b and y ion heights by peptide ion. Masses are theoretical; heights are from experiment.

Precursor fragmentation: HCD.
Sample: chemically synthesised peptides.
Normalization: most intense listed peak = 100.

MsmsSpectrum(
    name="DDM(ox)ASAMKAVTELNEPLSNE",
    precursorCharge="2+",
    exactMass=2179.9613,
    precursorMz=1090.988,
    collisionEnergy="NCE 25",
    mzs=[1622.704, 1493.661, 1379.618, 1266.534, 1244.600, 1145.532, 1137.491, 1044.484, 1036.444, 960.440, 937.375, 916.924, 915.442, 860.382, 811.855, 802.358, 747.334, 738.243, 690.313, 688.315, 633.771, 607.203, 559.272, 536.166, 462.219, 449.134, 378.097, 349.135, 262.103],
    intensities=[3, 2, 5, 7, 1, 7, 6, 3, 23, 3, 7, 3, 11, 2, 8, 9, 3, 7, 1, 11, 1, 4, 100, 3, 1, 4, 4, 12, 7],
    annotation=["b(15)+", "b(14)+", "b(13)+", "b(12)+", "y(11)+", "y(10)+", "b(11)+", "y(9)+", "b(10)+", "b(18)++", "b(9)+", "b(17)++", "y(8)+", "b(16)++", "b(15)++", "y(7)+", "b(14)++", "b(7)+", "b(13)++", "y(6)+", "b(12)++", "b(6)+", "y(5)+", "b(5)+", "y(4)+", "b(4)+", "b(3)+", "y(3)+", "y(2)+"]
)

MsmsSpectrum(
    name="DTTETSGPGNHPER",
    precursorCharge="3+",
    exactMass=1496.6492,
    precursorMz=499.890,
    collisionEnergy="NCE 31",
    mzs=[1051.492, 950.444, 863.412, 806.390, 641.295, 590.771, 538.273, 526.249, 475.726, 432.210, 403.699, 401.214, 217.082, 175.119],
    intensities=[8, 9, 10, 14, 51, 37, 13, 100, 55, 57, 31, 39, 19, 18],
    annotation=["y(10)+", "y(9)+", "y(8)+", "y(7)+", "y(12)++", "y(11)++", "y(4)+", "y(10)++", "y(9)++", "y(8)++", "y(7)++", "y(3)+", "b(2)+", "y(1)+"]
)

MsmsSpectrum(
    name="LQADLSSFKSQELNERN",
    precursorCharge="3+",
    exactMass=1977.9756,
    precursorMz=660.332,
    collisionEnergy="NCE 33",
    mzs=[1438.692, 1351.660, 1334.659, 1264.628, 1117.560, 1077.557, 989.465, 933.453, 902.433, 869.424, 862.430, 833.905, 781.396, 776.392, 774.374, 719.850, 676.334, 667.833, 645.331, 632.818, 559.283, 541.298, 532.247, 495.236, 428.214, 418.204, 323.169, 313.187, 289.162, 242.150, 133.061],
    intensities=[5, 7, 1, 7, 19, 1, 55, 8, 15, 91, 1, 26, 1, 32, 18, 39, 20, 5, 22, 12, 21, 1, 22, 1, 11, 10, 1, 14, 13, 100, 3],
    annotation=["y(12)+", "y(11)+", "b(12)+", "y(10)+", "y(9)+", "b(10)+", "y(8)+", "y(16)++", "y(7)+", "y(15)++", "b(8)+", "y(14)++", "b(14)++", "y(13)++", "y(6)+", "y(12)++", "y(11)++", "b(12)++", "y(5)+", "y(10)++", "y(9)++", "b(5)+", "y(4)+", "y(8)++", "b(4)+", "y(3)+", "y(5)++", "b(3)+", "y(2)+", "b(2)+", "y(1)+"]
)

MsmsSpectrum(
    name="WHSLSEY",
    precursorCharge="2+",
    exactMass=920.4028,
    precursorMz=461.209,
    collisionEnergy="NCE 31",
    mzs=[740.336, 611.294, 524.262, 411.178, 324.146, 182.081],
    intensities=[19, 11, 6, 20, 47, 100],
    annotation=["b(6)+", "b(5)+", "b(4)+", "b(3)+", "b(2)+", "y(1)+"]
)